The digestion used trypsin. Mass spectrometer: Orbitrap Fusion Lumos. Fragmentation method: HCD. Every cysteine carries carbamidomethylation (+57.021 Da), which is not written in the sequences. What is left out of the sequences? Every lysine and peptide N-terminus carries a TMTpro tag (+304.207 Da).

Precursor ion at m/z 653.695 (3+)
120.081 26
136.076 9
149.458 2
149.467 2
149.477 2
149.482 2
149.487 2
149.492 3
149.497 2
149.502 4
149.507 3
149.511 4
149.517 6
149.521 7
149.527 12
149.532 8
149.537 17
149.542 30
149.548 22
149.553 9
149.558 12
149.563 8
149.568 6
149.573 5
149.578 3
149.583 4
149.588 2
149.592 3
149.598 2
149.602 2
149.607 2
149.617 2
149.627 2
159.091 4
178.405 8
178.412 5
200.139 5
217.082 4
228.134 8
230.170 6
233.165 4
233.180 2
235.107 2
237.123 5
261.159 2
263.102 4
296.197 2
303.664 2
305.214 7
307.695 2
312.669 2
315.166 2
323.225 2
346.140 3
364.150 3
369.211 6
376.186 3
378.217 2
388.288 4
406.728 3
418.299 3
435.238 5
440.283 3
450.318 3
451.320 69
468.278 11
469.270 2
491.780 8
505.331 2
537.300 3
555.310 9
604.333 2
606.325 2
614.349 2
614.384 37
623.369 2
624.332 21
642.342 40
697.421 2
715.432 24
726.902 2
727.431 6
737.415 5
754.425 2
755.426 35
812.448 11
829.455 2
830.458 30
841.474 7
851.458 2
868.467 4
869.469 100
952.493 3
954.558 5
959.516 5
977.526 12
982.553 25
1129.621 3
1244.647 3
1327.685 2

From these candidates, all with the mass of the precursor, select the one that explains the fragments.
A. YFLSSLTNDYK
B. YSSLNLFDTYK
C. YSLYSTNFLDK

Final answer: B, YSSLNLFDTYK. The matched b and y ions number 4 for A, 14 for B and 3 for C.

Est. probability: 0.99
Fragment annotation: y1 = 451.320, y2 = 614.384, y2++ = 307.695, y3 = 715.432, y4 = 830.458, y5 = 977.526, b1 = 468.278, b2 = 555.310, b3 = 642.342, b4 = 755.426, b5 = 869.469, b6 = 982.553, b7 = 1129.621, b8 = 1244.647, y3-H2O = 697.421, y4-H2O = 812.448, y4-H2O++ = 406.728, y5-H2O = 959.516, b2-H2O = 537.300, b3-H2O = 624.332, b4-H2O = 737.415, b5-H2O = 851.458, b9-H2O = 1327.685, a1 = 440.283, a3 = 614.349, a4 = 727.431, a5 = 841.474, a6 = 954.558, int. LN-CO = 200.139, int. DT = 217.082, int. LN = 228.134, int. LF-CO = 233.165, int. FD-CO = 235.107, int. LF = 261.159, int. FD = 263.102, int. SLN = 315.166, int. FDT-H2O = 346.140, int. FDT = 364.150, int. LFD = 376.186, immonium F = 120.081, immonium Y = 136.076, tag ion = 305.214